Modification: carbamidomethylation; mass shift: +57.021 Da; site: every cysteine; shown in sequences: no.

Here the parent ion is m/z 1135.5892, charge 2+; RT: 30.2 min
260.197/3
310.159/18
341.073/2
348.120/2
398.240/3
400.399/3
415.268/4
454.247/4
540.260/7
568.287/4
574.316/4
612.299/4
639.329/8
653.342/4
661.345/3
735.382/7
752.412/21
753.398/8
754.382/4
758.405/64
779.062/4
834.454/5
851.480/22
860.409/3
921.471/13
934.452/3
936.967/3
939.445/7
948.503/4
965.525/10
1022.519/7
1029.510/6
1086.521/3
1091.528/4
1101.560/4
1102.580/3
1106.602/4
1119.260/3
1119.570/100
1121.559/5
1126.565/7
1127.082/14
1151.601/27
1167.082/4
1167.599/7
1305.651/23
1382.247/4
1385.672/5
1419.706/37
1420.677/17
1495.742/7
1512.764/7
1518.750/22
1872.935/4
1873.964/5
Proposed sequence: VLGQK[+226.0776]VNWPTYPSGQELK (0.90)
Chemical formula: C104H160N26O29S
Monoisotopic mass: 2269.1565 Da
Precursor error: +3.2 ppm
Bonds covered: 12 of 17
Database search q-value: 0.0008
Source protein: Pyruvate dehydrogenase E1 component subunit alpha (pdhA, Q1D8Y8)
Protein positions: 350-367
Precursor neutral mass: 2269.164 Da
Residues the ladder does not order: V1-L2, G3-Q4, G14-E16, L17-K18
Peak labels:
mz,ion
1119.570,y10+
758.405,y7+
1419.706,y12+
1151.601,b8+
1305.651,y11+
851.480,b6+
1518.750,y13+
752.412,b5+
1127.082,parent-NH3++
921.471,y8+
965.525,b7+
639.329,GQK[+226.0776]V internal
1512.764,b11+
1022.519,y9+
540.260,GQK[+226.0776] internal
1495.742,b11-NH3+
735.382,b5-NH3+
1029.510,y16++
834.454,b6-NH3+
1872.935,y14+
454.247,K[+226.0776]V internal
948.503,b7-NH3+
653.342,LGQK[+226.0776] internal
1101.560,y10-H2O+
612.299,PSGQEL internal
574.316,y5+
661.345,y6+
936.967,y14++
398.240,b4+
260.197,y2+

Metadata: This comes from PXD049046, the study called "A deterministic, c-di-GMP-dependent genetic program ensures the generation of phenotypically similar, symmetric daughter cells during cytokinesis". The sample was obtained from Myxococcus xanthus. Sample details: material: cells; treatment: biotin 100 µM and cephalexin 35 µg/ml; time: 4 h; medium: 1% CTT liquid medium; extract: streptavidin enrichment of biotinylated proteins, on-bead tryptic digest. The enzyme used for digestion was trypsin. Acquired on Orbitrap Exploris 480 with HCD.